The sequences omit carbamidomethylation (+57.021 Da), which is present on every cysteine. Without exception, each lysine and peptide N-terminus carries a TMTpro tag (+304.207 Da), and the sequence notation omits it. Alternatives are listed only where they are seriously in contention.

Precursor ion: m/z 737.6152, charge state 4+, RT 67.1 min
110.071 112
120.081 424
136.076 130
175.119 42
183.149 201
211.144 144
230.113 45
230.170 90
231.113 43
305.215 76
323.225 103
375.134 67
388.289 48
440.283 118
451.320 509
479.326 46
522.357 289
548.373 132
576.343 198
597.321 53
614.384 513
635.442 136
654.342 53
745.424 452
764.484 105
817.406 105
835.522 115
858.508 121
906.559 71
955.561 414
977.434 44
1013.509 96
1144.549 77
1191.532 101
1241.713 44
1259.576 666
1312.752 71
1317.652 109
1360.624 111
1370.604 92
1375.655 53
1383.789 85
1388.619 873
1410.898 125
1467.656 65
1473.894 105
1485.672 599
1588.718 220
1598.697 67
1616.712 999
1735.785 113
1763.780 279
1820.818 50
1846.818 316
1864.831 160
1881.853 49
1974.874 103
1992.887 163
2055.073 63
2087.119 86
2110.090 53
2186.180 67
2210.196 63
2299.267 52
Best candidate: RN[+0.9840]GHNEMDEPMFTQPLMYK
Est. probability: 0.90
Other possibilities: R[+0.9840]NGHNEMDEPMFTQPLMYK (0.05)
Formula: C116[13C]14H201N29[15N]4O38S3
Mass error: -0.2 ppm
Intensity explained: 75%
Peak annotations for the first candidate: 451.320 y1, 614.384 y2, 745.424 y3, 858.508 y4, 955.561 y5, 576.343 b2, 1013.509 b6, 1144.549 b7, 1259.576 b8, 1388.619 b9, 1485.672 b10, 1616.712 b11, 1763.780 b12, 1864.831 b13, 1992.887 b14, 1370.604 b9-H2O, 1467.656 b10-H2O, 1598.697 b11-H2O, 1846.818 b13-H2O, 1974.874 b14-H2O, 1360.624 a9, 1588.718 a11, 1735.785 a12, 183.149 internal-PL-CO, 211.144 internal-PL, 230.113 internal-TQ, 375.134 internal-NEM, 110.071 H immonium, 120.081 F immonium, 136.076 Y immonium, 305.215 whole tag

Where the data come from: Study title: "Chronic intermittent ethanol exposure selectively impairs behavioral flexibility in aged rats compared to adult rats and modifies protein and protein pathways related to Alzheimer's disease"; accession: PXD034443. Sample source (organism): Rattus norvegicus. Experimental condition: material: hippocampus; time: young adult (8 weeks old at start); tmt mix: ethanol gavage and water gavage rats; fraction: 23. Protease: trypsin. Source instrument: Q Exactive HF.